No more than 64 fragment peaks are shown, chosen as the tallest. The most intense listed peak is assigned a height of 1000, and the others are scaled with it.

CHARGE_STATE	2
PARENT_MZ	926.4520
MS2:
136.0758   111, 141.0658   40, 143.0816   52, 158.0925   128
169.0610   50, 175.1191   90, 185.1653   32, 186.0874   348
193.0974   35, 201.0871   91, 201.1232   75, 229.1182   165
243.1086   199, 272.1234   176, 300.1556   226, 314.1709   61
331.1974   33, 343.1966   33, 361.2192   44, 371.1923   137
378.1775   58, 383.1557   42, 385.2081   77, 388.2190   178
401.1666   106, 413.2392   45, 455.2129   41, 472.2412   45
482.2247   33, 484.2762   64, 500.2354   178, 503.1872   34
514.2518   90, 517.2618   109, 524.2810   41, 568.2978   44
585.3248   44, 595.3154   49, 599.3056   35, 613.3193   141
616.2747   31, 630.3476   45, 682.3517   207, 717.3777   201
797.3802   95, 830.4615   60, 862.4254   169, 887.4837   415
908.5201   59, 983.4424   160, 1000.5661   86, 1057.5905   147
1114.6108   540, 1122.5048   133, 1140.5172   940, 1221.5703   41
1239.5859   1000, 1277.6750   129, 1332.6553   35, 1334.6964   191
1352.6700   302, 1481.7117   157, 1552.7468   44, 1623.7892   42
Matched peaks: {"175.1191": "y_1", "361.2192": "y_3", "524.2810": "y_4", "595.3154": "y_5", "682.3517": "y_6", "797.3802": "y_7", "1140.5172": "y_10", "1239.5859": "y_11", "1352.6700": "y_12", "1481.7117": "y_13", "1552.7468": "y_14", "1623.7892": "y_15", "229.1182": "b_2", "300.1556": "b_3", "371.1923": "b_4", "500.2354": "b_5", "613.3193": "b_6", "158.0925": "y_1-NH3", "1122.5048": "y_10-H2O", "1221.5703": "y_11-H2O", "482.2247": "b_5-H2O", "201.1232": "a_2", "343.1966": "a_4", "472.2412": "a_5", "585.3248": "a_6", "143.0816": "int AA", "201.0871": "int EA", "272.1234": "int EAA", "314.1709": "int AEI", "385.2081": "int AAEI", "401.1666": "int EAAE", "413.2392": "int AEIV", "136.0758": "imm. Y"}
Rank 1: VEAAEIVE(me)GE(me)DSAYSVR, 0.85
Elemental formula: C79H126N20O31 | Mass error: -0.2 ppm | Intensity explained: 58% | Bonds covered: 12 of 16 | Protein: Filamin-C (FLNC, Q14315) | Observed mass: 1850.889 Da | Order taken from the database: V1-E2, E8-E10, S15-V16

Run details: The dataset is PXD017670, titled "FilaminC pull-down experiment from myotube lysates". Organisms in this study: Homo sapiens and Mus musculus. Conditions of this sample: strain: C2 myotubes; material: myotube lysate pull-down eluate (gel band). Digestion was done with trypsin. Instrument | Q Exactive. Fragment peaks have been charge-reduced to 1+ wherever their charge could be determined.